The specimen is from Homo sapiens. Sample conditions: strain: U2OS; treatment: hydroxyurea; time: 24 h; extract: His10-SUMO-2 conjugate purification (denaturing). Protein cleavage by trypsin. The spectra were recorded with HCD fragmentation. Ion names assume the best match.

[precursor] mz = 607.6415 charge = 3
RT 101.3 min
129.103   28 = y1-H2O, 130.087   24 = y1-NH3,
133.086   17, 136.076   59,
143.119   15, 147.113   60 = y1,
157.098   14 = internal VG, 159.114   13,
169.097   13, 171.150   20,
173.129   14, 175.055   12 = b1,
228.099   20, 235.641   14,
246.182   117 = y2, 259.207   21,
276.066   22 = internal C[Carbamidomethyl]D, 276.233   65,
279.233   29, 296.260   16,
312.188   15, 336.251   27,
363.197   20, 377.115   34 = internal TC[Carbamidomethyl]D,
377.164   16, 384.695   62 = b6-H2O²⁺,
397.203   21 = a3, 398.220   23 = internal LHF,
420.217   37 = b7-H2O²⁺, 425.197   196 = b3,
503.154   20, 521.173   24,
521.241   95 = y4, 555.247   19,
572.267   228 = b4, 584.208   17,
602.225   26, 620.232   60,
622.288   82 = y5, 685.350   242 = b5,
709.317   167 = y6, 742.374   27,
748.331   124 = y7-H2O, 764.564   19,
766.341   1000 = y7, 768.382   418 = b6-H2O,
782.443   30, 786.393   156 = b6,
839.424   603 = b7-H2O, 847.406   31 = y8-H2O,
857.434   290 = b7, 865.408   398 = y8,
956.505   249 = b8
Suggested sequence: [Carbamyl]-MLHFLTAVVGSTC[Carbamidomethyl]DVK
Est. probability: 99%
Mass error: +3.6 ppm
Taxon: Homo sapiens
Residues the ladder does not order: L2-H3, C13-D14